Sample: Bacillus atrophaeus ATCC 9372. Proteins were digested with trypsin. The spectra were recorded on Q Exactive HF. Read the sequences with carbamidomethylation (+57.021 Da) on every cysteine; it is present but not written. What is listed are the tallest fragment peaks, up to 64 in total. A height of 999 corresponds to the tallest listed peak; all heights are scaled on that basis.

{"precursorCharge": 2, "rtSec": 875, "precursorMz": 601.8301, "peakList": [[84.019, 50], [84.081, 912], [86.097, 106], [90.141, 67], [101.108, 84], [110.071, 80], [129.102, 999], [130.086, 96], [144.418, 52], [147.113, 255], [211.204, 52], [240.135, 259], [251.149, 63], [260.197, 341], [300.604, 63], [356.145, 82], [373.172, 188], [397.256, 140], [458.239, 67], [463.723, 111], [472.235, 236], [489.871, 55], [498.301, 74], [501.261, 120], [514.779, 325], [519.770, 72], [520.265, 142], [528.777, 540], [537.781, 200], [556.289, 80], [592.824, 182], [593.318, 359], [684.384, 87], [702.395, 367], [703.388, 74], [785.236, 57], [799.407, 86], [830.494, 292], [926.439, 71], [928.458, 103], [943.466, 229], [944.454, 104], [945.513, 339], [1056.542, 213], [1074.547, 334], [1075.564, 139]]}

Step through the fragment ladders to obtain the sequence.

With a charge of 2+, the precursor at m/z 601.8301 amounts to 1201.646 Da as a neutral molecule.

y ions read from the C-terminal end; the starting point is water plus a proton (19.018):
y1 147.113: +128.095 = K
y2 260.197: +113.084 = L/I
y3 397.256: +137.059 = H
y4 498.301: +101.045 = T
y6 702.395: +204.094 = a gap consistent with F + G
y7 830.494: +128.099 = K
y8 945.513: +115.019 = D
y9 1074.547: +129.034 = E
The gap from the last y ion to the whole peptide (MH+) is 128.11, which corresponds to K

b series from the N-terminal end, starting value H+ (1.007):
b? 373.172: +372.165 = a gap consistent with W + W
b? 501.261: +128.089 = K
b? 943.466: +442.205 = a gap, not read here
b? 1056.542: +113.076 = L/I
Gap between the last b ion and the whole peptide (MH+, less water): 128.10 = K

Combined: KEDK(204.094 Da)THLK. These steps give only the mass of each gap. Read L as L or I.

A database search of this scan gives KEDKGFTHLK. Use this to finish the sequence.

GF weighs 204.090, for the gap of 204.094.
Peptide mass: 1201.646 Da (calculated).

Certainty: 99%
Assigned peaks: 84.081 = imm K-NH3 | 86.097 = imm L/I | 101.108 = a1+ | 110.071 = imm H | 129.102 = y1-H2O+ | 130.086 = y1-NH3+ | 147.113 = y1+ | 240.135 = b2-H2O+ | 251.149 = HL internal | 260.197 = y2+ | 356.145 = b3-NH3+ | 373.172 = b3+ | 397.256 = y3+ | 463.723 = b8-NH3++ | 472.235 = b8++ | 498.301 = y4+ | 501.261 = b4+ | 519.770 = b9-H2O++ | 520.265 = b9-NH3++ | 528.777 = b9++ | 537.781 = y9++ | 592.824 = parent-H2O++ | 593.318 = parent-NH3++ | 684.384 = y6-H2O+ | 702.395 = y6+ | 830.494 = y7+ | 926.439 = b8-NH3+ | 943.466 = b8+ | 945.513 = y8+ | 1056.542 = b9+ | 1074.547 = y9+